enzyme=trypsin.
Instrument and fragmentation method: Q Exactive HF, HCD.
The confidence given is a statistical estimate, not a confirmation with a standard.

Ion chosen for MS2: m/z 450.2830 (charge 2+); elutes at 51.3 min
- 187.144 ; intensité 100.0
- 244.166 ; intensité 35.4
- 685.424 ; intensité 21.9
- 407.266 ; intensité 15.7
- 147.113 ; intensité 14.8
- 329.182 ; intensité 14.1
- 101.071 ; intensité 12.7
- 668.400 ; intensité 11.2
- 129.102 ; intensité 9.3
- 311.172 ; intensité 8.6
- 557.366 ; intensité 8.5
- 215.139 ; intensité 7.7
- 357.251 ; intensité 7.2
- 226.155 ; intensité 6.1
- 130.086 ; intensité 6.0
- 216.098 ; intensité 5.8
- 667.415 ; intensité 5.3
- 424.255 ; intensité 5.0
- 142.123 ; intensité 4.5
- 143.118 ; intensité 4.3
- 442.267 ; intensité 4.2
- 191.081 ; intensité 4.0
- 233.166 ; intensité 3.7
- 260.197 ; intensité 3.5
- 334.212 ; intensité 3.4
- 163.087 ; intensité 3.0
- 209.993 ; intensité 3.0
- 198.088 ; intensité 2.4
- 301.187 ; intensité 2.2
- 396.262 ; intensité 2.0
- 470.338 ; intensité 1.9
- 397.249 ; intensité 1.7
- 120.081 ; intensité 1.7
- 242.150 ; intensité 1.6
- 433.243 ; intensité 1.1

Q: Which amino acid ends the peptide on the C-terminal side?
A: K (lysine).

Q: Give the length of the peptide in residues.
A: Number of residues: 8.

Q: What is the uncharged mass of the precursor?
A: Result 898.551 Da; calc: (m/z − 1.00728) × 2.

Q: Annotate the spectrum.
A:
immonium Q 101.07
y1-H2O 129.10
y1-NH3 130.09
y1 147.11
a2 187.14
int. QS-H2O 198.09
b2 215.14
int. QS 216.10
y2-H2O 226.16
int. IQ 242.15
y2 244.17
int. IQS-H2O 311.17
int. IQS 329.18
y6-H2O^2+ 334.21
y3 357.25
int. IQSI 442.27
y4 470.34
y5 557.37
y6-H2O 667.42
y6-NH3 668.40
y6 685.42

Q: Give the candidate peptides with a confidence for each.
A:
1. TIQSILPK, confident

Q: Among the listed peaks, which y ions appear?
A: y1, y2, y3, y4, y5 and y6.

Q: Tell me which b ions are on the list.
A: b2.